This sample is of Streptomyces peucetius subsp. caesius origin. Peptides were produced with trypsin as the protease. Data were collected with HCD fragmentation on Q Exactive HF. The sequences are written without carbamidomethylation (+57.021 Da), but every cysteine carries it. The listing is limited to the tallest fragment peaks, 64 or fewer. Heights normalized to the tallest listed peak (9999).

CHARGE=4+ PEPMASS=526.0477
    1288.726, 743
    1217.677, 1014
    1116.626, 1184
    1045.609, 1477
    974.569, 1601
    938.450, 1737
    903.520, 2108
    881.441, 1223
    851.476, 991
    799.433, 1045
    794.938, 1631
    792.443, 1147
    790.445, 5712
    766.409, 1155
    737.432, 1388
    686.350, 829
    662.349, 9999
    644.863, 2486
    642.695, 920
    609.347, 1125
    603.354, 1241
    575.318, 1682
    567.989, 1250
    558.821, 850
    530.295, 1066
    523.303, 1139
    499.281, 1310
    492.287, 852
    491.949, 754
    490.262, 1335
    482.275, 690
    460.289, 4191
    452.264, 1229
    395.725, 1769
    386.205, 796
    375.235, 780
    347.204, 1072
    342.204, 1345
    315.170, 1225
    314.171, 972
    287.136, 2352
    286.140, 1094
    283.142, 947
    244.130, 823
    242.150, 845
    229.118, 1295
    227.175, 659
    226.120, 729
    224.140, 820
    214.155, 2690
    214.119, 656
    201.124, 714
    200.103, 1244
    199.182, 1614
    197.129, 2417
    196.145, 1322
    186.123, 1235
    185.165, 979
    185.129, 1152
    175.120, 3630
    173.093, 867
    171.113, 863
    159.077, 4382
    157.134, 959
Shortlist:
* SAQILDGKATAAAIKSDLTAR - 99%
Formula: C89H157N27O31; Monoisotopic mass: 2100.1539 Da; Precursor error: +3.7 ppm; Share of listed intensity explained: 76%; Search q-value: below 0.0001; Precursor neutral mass: 2100.162 Da
Fragment ions:
mz,ion
157.13,int. AI-CO
159.08,b2+
173.09,int. AT
175.12,y1+
185.13,int. AI
186.12,int. GK
199.18,int. IL-CO
200.10,int. AQ
201.12,int. LD-CO
214.12,int. AAA
214.16,int. QI-CO
226.12,int. ATA-H2O
227.18,int. IL
229.12,int. LD
242.15,int. QI
244.13,int. ATA
286.14,int. LDG
287.14,b3+
342.20,int. ILD
347.20,y3+
395.73,y7++
452.26,y8++
460.29,y4+
491.95,y15+++
492.29,y15+++ iso1
523.30,y10++
530.30,y16+++
558.82,y11++
567.99,y17+++
575.32,y5+
609.35,y12++
644.86,y13++
662.35,y6+
737.43,y15++
790.45,y7+
794.94,y16++
851.48,y17++
903.52,y8+
974.57,y9+
1045.61,y10+
1116.63,y11+
1217.68,y12+
1288.73,y13+